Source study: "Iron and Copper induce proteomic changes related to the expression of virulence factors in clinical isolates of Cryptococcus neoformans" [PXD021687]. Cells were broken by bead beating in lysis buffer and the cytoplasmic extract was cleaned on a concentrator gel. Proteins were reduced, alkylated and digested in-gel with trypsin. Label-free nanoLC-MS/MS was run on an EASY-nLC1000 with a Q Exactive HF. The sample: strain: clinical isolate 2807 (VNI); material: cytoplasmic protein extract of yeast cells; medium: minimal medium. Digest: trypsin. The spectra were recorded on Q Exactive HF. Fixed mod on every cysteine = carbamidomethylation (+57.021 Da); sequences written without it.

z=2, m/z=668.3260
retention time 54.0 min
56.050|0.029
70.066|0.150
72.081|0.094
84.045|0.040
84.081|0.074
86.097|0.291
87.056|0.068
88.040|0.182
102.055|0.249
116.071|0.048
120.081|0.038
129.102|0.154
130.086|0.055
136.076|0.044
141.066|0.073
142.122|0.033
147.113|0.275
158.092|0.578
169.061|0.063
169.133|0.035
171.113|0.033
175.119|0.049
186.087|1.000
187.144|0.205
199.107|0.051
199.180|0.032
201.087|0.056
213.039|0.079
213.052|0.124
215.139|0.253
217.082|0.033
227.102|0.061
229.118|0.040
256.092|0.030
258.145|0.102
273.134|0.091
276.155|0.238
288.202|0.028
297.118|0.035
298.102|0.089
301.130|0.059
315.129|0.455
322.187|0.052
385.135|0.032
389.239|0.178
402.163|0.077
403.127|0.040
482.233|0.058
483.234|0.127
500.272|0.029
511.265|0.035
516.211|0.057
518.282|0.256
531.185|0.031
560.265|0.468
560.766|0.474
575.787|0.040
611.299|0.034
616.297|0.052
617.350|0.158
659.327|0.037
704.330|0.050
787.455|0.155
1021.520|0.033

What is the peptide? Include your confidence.
NAESM(ox)GLVEIEK
Estimated probability: 0.99

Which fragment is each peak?
b2 at 186.09, a2 at 158.09, b3 at 315.13, Imm-L/I at 86.10, y1 at 147.11, y4 at 518.28, Imm-E at 102.06, y2 at 276.16, y3 at 389.24, y5 at 617.35, y7 at 787.46, y1-H2O at 129.10, y2-H2O at 258.15, Imm-V at 72.08, b3-NH3 at 298.10, b4 at 402.16, Imm-K-NH3 at 84.08, a1 at 87.06, b2-NH3 at 169.06, AE internal at 201.09, y1-NH3 at 130.09, Imm-E-H2O at 84.05, VE internal at 229.12, y10++ at 575.79, prec-H2O++ at 659.33, y9++ at 511.27, b3-H2O at 297.12, y11++ at 611.30, ES internal at 217.08, GL internal at 171.11, y9 at 1021.52, b4-NH3 at 385.14, b5-H2O at 531.19, y4-H2O at 500.27

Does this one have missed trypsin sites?
No, none.

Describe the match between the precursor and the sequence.
The calculated m/z is 668.3267, so the error is -1.0 ppm.